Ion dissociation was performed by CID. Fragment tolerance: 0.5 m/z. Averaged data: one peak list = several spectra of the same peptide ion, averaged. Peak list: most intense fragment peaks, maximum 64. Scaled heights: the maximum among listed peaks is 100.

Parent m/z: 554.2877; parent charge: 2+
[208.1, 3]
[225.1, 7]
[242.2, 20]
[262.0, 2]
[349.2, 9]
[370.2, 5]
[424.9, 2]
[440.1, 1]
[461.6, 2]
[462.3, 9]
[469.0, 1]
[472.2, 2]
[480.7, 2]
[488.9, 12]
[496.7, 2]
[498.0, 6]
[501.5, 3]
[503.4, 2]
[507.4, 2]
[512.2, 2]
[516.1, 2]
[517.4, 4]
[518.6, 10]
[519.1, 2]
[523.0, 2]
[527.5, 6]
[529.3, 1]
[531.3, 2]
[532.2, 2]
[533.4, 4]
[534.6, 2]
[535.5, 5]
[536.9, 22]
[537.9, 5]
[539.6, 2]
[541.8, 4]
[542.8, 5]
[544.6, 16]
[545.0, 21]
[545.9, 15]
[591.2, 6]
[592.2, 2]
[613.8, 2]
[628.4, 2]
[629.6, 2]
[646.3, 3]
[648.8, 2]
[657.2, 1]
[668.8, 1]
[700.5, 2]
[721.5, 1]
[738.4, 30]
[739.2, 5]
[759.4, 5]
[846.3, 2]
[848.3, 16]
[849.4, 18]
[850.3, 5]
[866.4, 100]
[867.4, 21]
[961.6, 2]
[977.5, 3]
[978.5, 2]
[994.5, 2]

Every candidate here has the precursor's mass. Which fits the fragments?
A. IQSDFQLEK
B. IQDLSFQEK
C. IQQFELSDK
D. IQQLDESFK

C, namely IQQFELSDK.

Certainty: near certain
Annotation: [(866.4, "y7"), (738.4, "y6"), (867.4, "y7 13C"), (242.2, "b2"), (849.4, "y7-NH3"), (488.9, "y8-H2O 2+"), (349.2, "y3"), (462.3, "y4"), (225.1, "b2-NH3"), (759.4, "b6"), (370.2, "b3"), (850.3, "y7-NH3 13C"), (517.4, "b4"), (977.5, "y8-NH3"), (646.3, "b5"), (994.5, "y8"), (978.5, "y8-NH3 13C")]